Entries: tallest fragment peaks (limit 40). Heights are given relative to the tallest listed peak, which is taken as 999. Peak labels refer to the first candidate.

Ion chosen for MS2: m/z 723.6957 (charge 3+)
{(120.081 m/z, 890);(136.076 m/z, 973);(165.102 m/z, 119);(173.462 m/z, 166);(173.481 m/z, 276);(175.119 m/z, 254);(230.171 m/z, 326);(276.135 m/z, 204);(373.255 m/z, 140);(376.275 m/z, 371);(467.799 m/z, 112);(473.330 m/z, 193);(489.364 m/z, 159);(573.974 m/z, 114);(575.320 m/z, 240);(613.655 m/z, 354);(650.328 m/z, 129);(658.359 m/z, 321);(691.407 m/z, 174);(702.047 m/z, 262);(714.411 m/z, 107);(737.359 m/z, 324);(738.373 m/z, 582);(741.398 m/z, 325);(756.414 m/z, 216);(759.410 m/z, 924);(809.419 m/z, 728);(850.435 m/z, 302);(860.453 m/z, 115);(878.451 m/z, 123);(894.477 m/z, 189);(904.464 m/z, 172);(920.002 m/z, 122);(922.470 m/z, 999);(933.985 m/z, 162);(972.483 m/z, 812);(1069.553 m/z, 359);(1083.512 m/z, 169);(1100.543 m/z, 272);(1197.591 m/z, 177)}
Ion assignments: 120.081 immonium F; 136.076 immonium Y; 175.119 y1+; 230.171 tag ion; 276.135 internal FQ; 373.255 y3+; 575.320 y5+; 658.359 b4+; 738.373 y6+; 741.398 b5-H2O+; 759.410 b5+; 809.419 y7+; 894.477 a6+; 904.464 b6-H2O+; 922.470 b6+; 972.483 y8+; 1069.553 b7+; 1083.512 y9-NH3+; 1100.543 y9+; 1197.591 b8+
Call: [TMT6plex]-VVDDTYFQYAYSDVVR
Probability correct: 99%
Close rivals: none in contention
Monoisotopic mass: 2168.0629 Da; Error: +1.1 ppm; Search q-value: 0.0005; Protein: Subtilase-like serine protease (VLE, A9ZNH0); Neutral mass: 2168.065 Da

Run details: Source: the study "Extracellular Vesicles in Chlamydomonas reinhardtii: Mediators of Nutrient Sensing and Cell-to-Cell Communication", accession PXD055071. Taxon: Chlamydomonas reinhardtii. Experimental condition: material: extracellular vesicles from culture medium. The digestion used trypsin. How were the spectra acquired? On Orbitrap Fusion, using HCD.